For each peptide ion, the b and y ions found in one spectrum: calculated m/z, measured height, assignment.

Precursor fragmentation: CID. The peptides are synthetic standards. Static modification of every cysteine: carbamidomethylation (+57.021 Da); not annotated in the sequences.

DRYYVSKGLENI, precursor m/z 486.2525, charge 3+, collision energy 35
218.103 1 b(3)²⁺
246.145 6 y(2)
272.135 2 b(2)
337.198 1 y(6)²⁺
349.169 19 b(5)²⁺
375.187 4 y(3)
392.685 4 b(6)²⁺
430.248 25 y(8)²⁺
435.199 2 b(3)
456.732 6 b(7)²⁺
541.785 12 b(9)²⁺
545.293 3 y(5)
593.311 1 y(10)²⁺
598.262 17 b(4)
606.306 30 b(10)²⁺
663.328 100 b(11)²⁺
671.362 2 y(11)²⁺
673.388 3 y(6)
697.330 15 b(5)
760.420 8 y(7)
784.362 3 b(6)
859.488 1 y(8)
912.457 1 b(7)
969.479 1 b(8)
1082.563 1 b(9)
1211.605 1 b(10)

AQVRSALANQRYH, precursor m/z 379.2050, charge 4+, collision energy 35
156.077 1 y(1)
159.085 1 y(3)³⁺
160.074 1 y(2)²⁺
200.103 6 b(2)
228.140 2 b(4)²⁺
263.465 1 y(6)³⁺
271.656 1 b(5)²⁺
299.171 1 b(3)
301.159 4 y(7)³⁺
302.154 1 y(4)²⁺
307.174 1 b(6)²⁺
319.140 1 y(2)
324.839 1 y(8)³⁺
353.849 1 y(9)³⁺
359.175 1 y(5)²⁺
363.716 1 b(7)²⁺
394.694 2 y(6)²⁺
399.227 1 b(11)³⁺
399.235 1 b(8)²⁺
405.883 6 y(10)³⁺
438.906 100 y(11)³⁺
451.236 5 y(7)²⁺
453.581 1 b(12)³⁺
455.272 1 b(4)
456.257 1 b(9)²⁺
475.241 1 y(3)
481.592 16 y(12)³⁺
486.754 1 y(8)²⁺
520.286 1 b(10)²⁺
530.270 4 y(9)²⁺
542.305 1 b(5)
598.336 1 b(11)²⁺
603.300 1 y(4)
613.342 1 b(6)
717.343 1 y(5)
726.426 1 b(7)
788.380 1 y(6)

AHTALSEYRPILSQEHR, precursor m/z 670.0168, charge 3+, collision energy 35
209.103 13 b(2)
221.114 1 y(3)²⁺
285.143 1 y(4)²⁺
291.156 1 b(6)²⁺
310.151 4 b(3)
312.178 11 y(2)
381.188 14 b(4)
385.201 2 y(6)²⁺
437.209 1 b(8)²⁺
441.220 10 y(3)
490.270 2 y(8)²⁺
494.272 6 b(5)
515.259 23 b(9)²⁺
563.786 5 b(10)²⁺
568.320 15 y(9)²⁺
569.279 4 y(4)
581.304 4 b(6)
620.328 5 b(11)²⁺
649.852 77 y(10)²⁺
656.311 3 y(5)
710.347 4 b(7)
714.373 7 y(11)²⁺
720.386 1 b(13)²⁺
757.889 24 y(12)²⁺
769.395 2 y(6)
784.415 7 b(14)²⁺
814.431 19 y(13)²⁺
848.936 4 b(15)²⁺
849.950 69 y(14)²⁺
873.410 2 b(8)
882.479 16 y(7)
900.474 100 y(15)²⁺
917.466 3 b(16)²⁺
979.532 3 y(8)
1029.511 11 b(9)
1126.564 1 b(10)
1135.633 1 y(9)
1298.696 1 y(10)
1352.732 1 b(12)
1427.739 1 y(11)
1627.855 1 y(13)

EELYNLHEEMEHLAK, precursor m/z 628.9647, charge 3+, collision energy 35
218.150 1 y(2)
234.650 1 y(4)²⁺
259.092 2 b(2)
299.171 1 y(5)²⁺
331.234 1 y(3)
364.692 2 y(6)²⁺
372.177 1 b(3)
429.213 2 y(7)²⁺
450.217 1 b(7)²⁺
468.293 3 y(4)
493.734 2 y(8)²⁺
514.738 2 b(8)²⁺
535.240 1 b(4)
562.264 19 y(9)²⁺
579.259 2 b(9)²⁺
597.336 6 y(5)
618.806 40 y(10)²⁺
644.779 1 b(10)²⁺
649.283 1 b(5)
675.827 73 y(11)²⁺
709.301 1 b(11)²⁺
728.376 3 y(6)
757.359 100 y(12)²⁺
813.901 16 y(13)²⁺
834.372 1 b(13)²⁺
857.419 2 y(7)
869.891 7 b(14)²⁺
878.422 1 y(14)²⁺
899.426 1 b(7)
986.461 2 y(8)
1028.468 1 b(8)
1123.520 1 y(9)
1157.511 1 b(9)
1236.604 1 y(10)
1417.594 1 b(11)

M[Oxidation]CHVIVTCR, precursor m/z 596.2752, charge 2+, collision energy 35
175.119 1 y(1)
268.136 1 y(4)²⁺
308.073 9 b(2)
329.146 1 b(5)²⁺
335.150 6 y(2)
374.213 1 y(6)²⁺
378.680 1 b(6)²⁺
429.204 1 b(7)²⁺
436.197 35 y(3)
442.742 67 y(7)²⁺
445.132 15 b(3)
509.219 2 b(8)²⁺
522.758 7 y(8)²⁺
535.266 48 y(4)
544.201 35 b(4)
648.350 100 y(5)
657.285 26 b(5)
747.418 50 y(6)
756.353 19 b(6)
857.401 3 b(7)
884.477 44 y(7)
1017.431 2 b(8)
1044.508 2 y(8)

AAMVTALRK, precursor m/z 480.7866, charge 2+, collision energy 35
143.081 1 b(2)
147.113 2 y(1)
244.171 1 y(4)²⁺
274.122 24 b(3)
294.695 2 y(5)²⁺
303.214 4 y(2)
344.229 9 y(6)²⁺
373.190 7 b(4)
407.734 2 b(8)²⁺
409.749 65 y(7)²⁺
416.298 11 y(3)
445.268 21 y(8)²⁺
474.238 1 b(5)
487.335 17 y(4)
545.275 2 b(6)
588.383 100 y(5)
658.359 1 b(7)
687.451 37 y(6)
814.460 10 b(8)
818.492 13 y(7)
889.529 1 y(8)

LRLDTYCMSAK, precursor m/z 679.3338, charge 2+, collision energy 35
218.150 5 y(2)
270.192 15 b(2)
300.179 2 b(5)²⁺
305.182 21 y(3)
380.162 2 y(6)²⁺
381.711 2 b(6)²⁺
383.277 4 b(3)
436.222 29 y(4)
461.726 5 b(7)²⁺
488.199 3 y(8)²⁺
498.303 100 b(4)
527.246 3 b(8)²⁺
570.762 11 b(9)²⁺
596.253 16 y(5)
599.351 14 b(5)
606.281 12 b(10)²⁺
622.792 12 y(10)²⁺
759.316 10 y(6)
762.414 42 b(6)
860.364 91 y(7)
922.445 31 b(7)
975.391 9 y(8)
1053.486 44 b(8)
1088.475 30 y(9)
1140.518 48 b(9)
1211.555 75 b(10)

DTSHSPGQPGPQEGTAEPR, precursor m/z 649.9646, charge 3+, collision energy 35
201.111 1 y(3)²⁺
217.082 1 b(2)
272.172 9 y(2)
287.153 1 y(5)²⁺
304.114 1 b(3)
380.185 2 y(7)²⁺
401.214 3 y(3)
405.672 5 b(8)²⁺
441.173 1 b(4)
444.215 1 y(8)²⁺
454.199 2 b(9)²⁺
472.251 4 y(4)
482.710 8 b(10)²⁺
492.741 21 y(9)²⁺
521.252 1 y(10)²⁺
528.205 7 b(5)
531.236 1 b(11)²⁺
569.778 100 y(11)²⁺
573.299 5 y(5)
595.265 9 b(12)²⁺
625.258 2 b(6)
630.321 16 y(6)
633.807 3 y(12)²⁺
659.787 8 b(13)²⁺
662.318 2 y(13)²⁺
682.279 3 b(7)
688.297 5 b(14)²⁺
710.844 6 y(14)²⁺
738.821 7 b(15)²⁺
754.360 3 y(15)²⁺
759.363 10 y(7)
774.340 8 b(16)²⁺
810.338 81 b(8)
822.890 1 y(16)²⁺
838.861 8 b(17)²⁺
866.406 3 y(17)²⁺
887.387 2 b(18)²⁺
887.422 2 y(8)
907.390 1 b(9)
964.412 11 b(10)
984.474 6 y(9)
1041.496 2 y(10)
1138.549 4 y(11)
1189.523 1 b(12)
1318.566 1 b(13)

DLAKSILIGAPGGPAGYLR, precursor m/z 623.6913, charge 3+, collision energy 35
226.137 1 y(3)²⁺
229.118 2 b(2)
258.145 1 b(5)²⁺
288.203 1 y(2)
290.166 1 y(5)²⁺
300.155 1 b(3)
338.692 4 y(6)²⁺
367.203 1 y(7)²⁺
371.229 1 b(7)²⁺
395.714 1 y(8)²⁺
427.771 2 b(8)²⁺
428.250 2 b(4)
444.240 100 y(9)²⁺
451.266 1 y(3)
456.282 9 b(9)²⁺
479.759 3 y(10)²⁺
491.800 13 b(10)²⁺
508.270 10 y(11)²⁺
508.288 10 y(4)
515.282 1 b(5)
540.327 2 b(11)²⁺
564.812 2 y(12)²⁺
568.837 2 b(12)²⁺
579.325 1 y(5)
597.348 9 b(13)²⁺
628.366 1 b(6)
645.874 1 b(14)²⁺
676.378 8 y(6)
681.393 1 b(15)²⁺
709.904 1 b(16)²⁺
721.412 1 y(15)²⁺
733.399 4 y(7)
741.451 3 b(7)
785.459 1 y(16)²⁺
790.421 4 y(8)
791.435 3 b(17)²⁺
820.978 1 y(17)²⁺
847.977 1 b(18)²⁺
854.535 5 b(8)
877.520 1 y(18)²⁺
887.473 31 y(9)
911.556 5 b(9)
958.510 1 y(10)
982.593 29 b(10)
1015.532 2 y(11)
1136.667 1 b(12)
1193.689 1 b(13)
1290.742 1 b(14)

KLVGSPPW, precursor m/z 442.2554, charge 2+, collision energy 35
205.097 2 y(1)
242.186 4 b(2)
243.158 1 b(5)²⁺
291.684 4 b(6)²⁺
302.150 11 y(2)
340.211 15 b(7)²⁺
341.255 18 b(3)
398.276 5 b(4)
399.203 100 y(3)
485.308 90 b(5)
486.235 25 y(4)
543.256 11 y(5)
582.361 17 b(6)
642.325 8 y(6)
679.414 3 b(7)
755.409 1 y(7)

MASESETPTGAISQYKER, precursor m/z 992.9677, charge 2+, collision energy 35
290.117 1 b(3)
304.162 2 y(2)
419.159 1 b(4)
432.257 5 y(3)
506.192 1 b(5)
526.280 1 y(9)²⁺
576.804 1 y(10)²⁺
595.320 10 y(4)
625.330 3 y(11)²⁺
635.234 2 b(6)
723.378 4 y(5)
736.282 4 b(7)
740.376 1 y(13)²⁺
783.892 13 y(14)²⁺
810.410 32 y(6)
833.335 1 b(8)
841.391 1 b(16)²⁺
848.413 9 y(15)²⁺
891.929 16 y(16)²⁺
905.912 1 b(17)²⁺
923.495 18 y(7)
927.447 5 y(17)²⁺
934.382 2 b(9)
1051.553 13 y(9)
1062.441 3 b(11)
1152.601 5 y(10)
1175.525 4 b(12)
1249.654 100 y(11)
1262.557 2 b(13)
1350.701 24 y(12)
1390.615 1 b(14)
1479.744 4 y(13)
1553.679 1 b(15)
1566.776 6 y(14)
1681.774 1 b(16)
1695.818 1 y(15)
1810.816 1 b(17)

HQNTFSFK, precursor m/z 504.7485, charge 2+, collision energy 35
147.113 12 y(1)
241.111 1 b(4)²⁺
266.125 25 b(2)
294.181 19 y(2)
314.646 2 b(5)²⁺
315.168 1 y(5)²⁺
358.162 3 b(6)²⁺
372.190 7 y(6)²⁺
380.168 3 b(3)
381.213 24 y(3)
436.219 10 y(7)²⁺
481.215 11 b(4)
528.282 9 y(4)
628.284 10 b(5)
629.329 15 y(5)
715.316 23 b(6)
743.372 100 y(6)
862.384 25 b(7)
871.431 100 y(7)